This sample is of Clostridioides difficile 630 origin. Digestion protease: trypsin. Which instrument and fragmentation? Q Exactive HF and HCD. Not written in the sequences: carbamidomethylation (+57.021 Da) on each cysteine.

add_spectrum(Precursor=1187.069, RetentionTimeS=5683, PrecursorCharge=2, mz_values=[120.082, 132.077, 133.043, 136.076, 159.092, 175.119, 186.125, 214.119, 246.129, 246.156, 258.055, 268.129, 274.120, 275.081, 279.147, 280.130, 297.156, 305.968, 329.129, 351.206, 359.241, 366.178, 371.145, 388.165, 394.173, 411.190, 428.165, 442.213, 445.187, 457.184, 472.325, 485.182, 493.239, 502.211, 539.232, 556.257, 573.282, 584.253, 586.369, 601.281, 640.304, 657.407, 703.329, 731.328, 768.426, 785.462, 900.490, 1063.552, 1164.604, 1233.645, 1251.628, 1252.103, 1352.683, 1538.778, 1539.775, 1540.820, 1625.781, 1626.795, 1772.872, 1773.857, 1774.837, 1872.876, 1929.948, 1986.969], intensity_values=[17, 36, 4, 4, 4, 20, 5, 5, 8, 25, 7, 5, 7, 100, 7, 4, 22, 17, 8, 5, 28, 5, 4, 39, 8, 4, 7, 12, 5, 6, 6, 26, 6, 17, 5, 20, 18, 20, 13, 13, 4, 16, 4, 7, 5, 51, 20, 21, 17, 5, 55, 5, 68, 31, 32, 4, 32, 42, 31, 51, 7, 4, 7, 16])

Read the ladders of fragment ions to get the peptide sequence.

The uncharged mass of the precursor at m/z 1187.069 (2+) is 2372.123 Da.

y series (read from the C-terminus; start 19.018, water plus a proton):
y1 175.119: +156.101 = R
y2 246.156: +71.037 = A
y3 359.241: +113.085 = L/I
y4 472.325: +113.084 = L/I
y5 586.369: +114.044 = N
y6 657.407: +71.038 = A
y7 785.462: +128.055 = Q
y8 900.490: +115.028 = D
y9 1063.552: +163.062 = Y
y10 1164.604: +101.052 = T
y11 1251.628: +87.024 = S
y12 1352.683: +101.055 = T
y13 1538.778: +186.095 = W
y15 1772.872: +234.094 = a mass that would fit A + Y, or F + S, or H + P
MH+ minus the last y ion: 600.26 = a gap (residues unknown)

From the N-terminus, the b series, with one proton (1.007) as its origin:
b2 275.081: +274.074 = a mass that would fit C(+57.02) + N
b3 388.165: +113.084 = L/I
b4 445.187: +57.022 = G
b5 502.211: +57.024 = G
b6 601.281: +99.070 = V

Putting the steps together: [gap 274.074]LGGV[gap 234.094]WTSTYDQANLLAR. This is not a full sequence. Mass does not tell L from I, so L stands for either.

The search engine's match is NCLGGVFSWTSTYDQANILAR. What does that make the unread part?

274.074 = NC[+57.0215] (calculated 274.074)
234.094 = FS (calculated 234.100)
Its calculated mass is 2372.122 Da, and the precursor gives 2372.123.

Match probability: 99%
Matched peaks: {"y1+": 175.119, "y2+": 246.156, "y3+": 359.241, "y4+": 472.325, "y5+": 586.369, "y6+": 657.407, "y7+": 785.462, "y8+": 900.490, "y9+": 1063.552, "y10+": 1164.604, "y11+": 1251.628, "y12+": 1352.683, "y13+": 1538.778, "y14+": 1625.781, "y15+": 1772.872, "b2+": 275.081, "b3+": 388.165, "b4+": 445.187, "b5+": 502.211, "b6+": 601.281, "b2-NH3+": 258.055, "b3-NH3+": 371.145, "b4-NH3+": 428.165, "b5-NH3+": 485.182, "b6-NH3+": 584.253, "b7-NH3+": 731.328, "a6+": 573.282, "internal GGV": 214.119, "internal CL-CO": 246.129, "internal CL": 274.120, "imm(F)": 120.082, "imm(C(cam))": 133.043, "imm(Y)": 136.076, "imm(W)": 159.092, "y13+ isotope": 1539.775, "y14+ isotope": 1626.795}